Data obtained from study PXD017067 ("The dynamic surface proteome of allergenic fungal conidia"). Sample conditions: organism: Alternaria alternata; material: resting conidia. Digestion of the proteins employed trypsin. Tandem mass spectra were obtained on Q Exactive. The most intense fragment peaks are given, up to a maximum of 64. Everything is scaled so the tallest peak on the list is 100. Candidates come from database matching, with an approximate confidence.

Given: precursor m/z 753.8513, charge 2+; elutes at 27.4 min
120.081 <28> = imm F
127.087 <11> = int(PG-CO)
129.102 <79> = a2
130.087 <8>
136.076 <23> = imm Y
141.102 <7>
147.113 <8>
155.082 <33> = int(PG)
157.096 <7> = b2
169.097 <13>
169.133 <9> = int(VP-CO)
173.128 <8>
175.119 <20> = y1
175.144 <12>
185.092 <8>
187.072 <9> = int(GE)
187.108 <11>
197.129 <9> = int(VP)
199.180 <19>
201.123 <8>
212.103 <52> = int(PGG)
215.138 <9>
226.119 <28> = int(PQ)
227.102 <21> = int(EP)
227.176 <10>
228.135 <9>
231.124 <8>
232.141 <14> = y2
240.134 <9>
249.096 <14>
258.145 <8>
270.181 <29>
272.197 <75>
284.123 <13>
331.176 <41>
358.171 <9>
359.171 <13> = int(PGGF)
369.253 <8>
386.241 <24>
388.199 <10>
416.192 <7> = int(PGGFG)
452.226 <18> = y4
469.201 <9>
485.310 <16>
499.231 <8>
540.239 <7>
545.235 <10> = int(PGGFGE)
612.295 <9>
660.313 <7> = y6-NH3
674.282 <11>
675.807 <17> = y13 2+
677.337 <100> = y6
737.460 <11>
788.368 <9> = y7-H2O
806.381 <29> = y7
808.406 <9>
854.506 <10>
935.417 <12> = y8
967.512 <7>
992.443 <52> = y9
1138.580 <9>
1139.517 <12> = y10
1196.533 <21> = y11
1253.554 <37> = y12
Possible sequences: {"GVPGGFGEEPQGYGR": "99%"}
PTMs: none
Calculated mass: 1505.6899 Da
Mass error: -1.2 ppm
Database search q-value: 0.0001
Peptide ends: one end was not made by the enzyme
Residues the ladder does not order: G1-V2, P10-Q11, G12-Y13